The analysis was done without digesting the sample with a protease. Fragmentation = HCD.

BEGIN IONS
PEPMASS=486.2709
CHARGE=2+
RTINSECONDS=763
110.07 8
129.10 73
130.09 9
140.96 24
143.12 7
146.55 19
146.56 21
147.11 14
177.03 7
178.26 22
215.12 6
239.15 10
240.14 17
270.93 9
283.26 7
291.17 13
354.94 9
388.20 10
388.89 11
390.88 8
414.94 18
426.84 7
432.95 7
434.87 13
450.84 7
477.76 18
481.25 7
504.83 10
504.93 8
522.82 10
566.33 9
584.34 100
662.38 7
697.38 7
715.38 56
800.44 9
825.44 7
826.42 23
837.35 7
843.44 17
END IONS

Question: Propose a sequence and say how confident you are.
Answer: KQMPPVGSK
Reliability: high, 99%
Alternatives: nothing close

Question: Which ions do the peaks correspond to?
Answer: 129.10 -> y1-18, 130.09 -> y1-17, 147.11 -> y1, 239.15 -> b2-18, 240.14 -> b2-17, 291.17 -> y3, 388.20 -> b3, 477.76 -> precursor-17^2, 566.33 -> y6-18, 584.34 -> y6, 715.38 -> y7, 825.44 -> b8, 826.42 -> y8-17, 843.44 -> y8

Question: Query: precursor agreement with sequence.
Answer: Theory gives m/z 486.2708; the error is then +0.3 ppm.

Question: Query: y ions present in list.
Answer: y1, y3, y6, y7 and y8.